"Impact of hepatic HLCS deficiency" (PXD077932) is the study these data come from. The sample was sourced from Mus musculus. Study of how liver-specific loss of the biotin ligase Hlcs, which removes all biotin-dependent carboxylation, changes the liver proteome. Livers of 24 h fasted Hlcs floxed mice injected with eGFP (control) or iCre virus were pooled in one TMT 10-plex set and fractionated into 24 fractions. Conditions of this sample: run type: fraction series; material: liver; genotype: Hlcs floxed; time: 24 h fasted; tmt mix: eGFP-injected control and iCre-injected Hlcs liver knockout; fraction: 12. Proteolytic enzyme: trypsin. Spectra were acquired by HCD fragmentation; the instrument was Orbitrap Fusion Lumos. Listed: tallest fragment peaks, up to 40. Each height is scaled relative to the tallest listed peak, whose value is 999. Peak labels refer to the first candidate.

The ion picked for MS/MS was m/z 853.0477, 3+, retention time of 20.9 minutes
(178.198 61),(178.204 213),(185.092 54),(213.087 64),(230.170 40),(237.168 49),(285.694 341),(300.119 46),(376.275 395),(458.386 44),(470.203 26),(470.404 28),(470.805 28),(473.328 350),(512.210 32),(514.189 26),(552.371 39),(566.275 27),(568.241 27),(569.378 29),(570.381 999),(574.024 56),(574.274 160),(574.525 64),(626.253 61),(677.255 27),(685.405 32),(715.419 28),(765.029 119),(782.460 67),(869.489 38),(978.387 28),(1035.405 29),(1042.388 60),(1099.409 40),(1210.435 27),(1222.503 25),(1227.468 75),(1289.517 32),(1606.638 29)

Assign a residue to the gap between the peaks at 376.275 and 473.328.
The separation is 97.053, consistent with proline (P) at residue mass 97.053.

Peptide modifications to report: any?
Yes; oxidation on M9 and a TMT 6/10/11-plex tag on K23.

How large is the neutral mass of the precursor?
2556.121 Da. Working: subtract the proton mass 1.00728 from the m/z, then multiply by 3.

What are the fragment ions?
| m/z | ion |
|---|---|
| 570.381 | y3 |
| 376.275 | y1 |
| 473.328 | y2 |
| 285.694 | y3 2+ |
| 1227.468 | b12 |
| 782.460 | y5 |
| 213.087 | int PD |
| 626.253 | b6 |
| 1042.388 | b10 |
| 185.092 | int SP |
| 237.168 | y2 2+ |
| 300.119 | int SPD |
| 230.170 | intact tag |
| 1099.409 | b11 |
| 552.371 | y3-H2O |
| 869.489 | y6 |
| 512.210 | b5 |
| 685.405 | y4 |
| 1035.405 | b11-CH4SO |
| 978.387 | b10-CH4SO |
| 1210.435 | b12-NH3 |
| 677.255 | b14-H2O 2+ |

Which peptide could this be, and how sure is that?
TGSEHNGPM(+15.99)DGQSGSETSPDPPK(+229.16)
Certainty: 0.95

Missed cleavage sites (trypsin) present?
No.